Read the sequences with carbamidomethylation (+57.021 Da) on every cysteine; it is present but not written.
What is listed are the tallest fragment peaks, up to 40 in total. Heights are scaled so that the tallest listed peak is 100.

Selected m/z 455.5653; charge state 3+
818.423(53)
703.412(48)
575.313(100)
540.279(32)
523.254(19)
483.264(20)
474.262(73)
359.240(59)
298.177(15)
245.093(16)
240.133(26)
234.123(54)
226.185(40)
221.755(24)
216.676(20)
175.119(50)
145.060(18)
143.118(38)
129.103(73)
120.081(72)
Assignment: DGINFDKTDIAR - 0.99
Modifications: none | Calculated monoisotopic mass: 1363.6732 Da | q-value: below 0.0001 | Observed mass: 1363.674 Da
Interpreted peaks:
y5: 575.313
y4: 474.262
Imm-F: 120.081
y3: 359.240
y7: 818.423
y1: 175.119
y6: 703.412
y9++: 540.279
y8++: 483.264
a2: 145.060

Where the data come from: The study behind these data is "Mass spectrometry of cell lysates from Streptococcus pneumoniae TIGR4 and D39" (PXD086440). Organisms in this study: Streptococcus pneumoniae TIGR4 and Streptococcus pneumoniae D39. The sample: strain: TIGR4; genotype: wild type; material: cell lysate; extract: size-exclusion fractions 4-5, >10 kDa, SDS-PAGE band. Cleavage enzyme: trypsin. Mass spectrometer used: Q Exactive HF.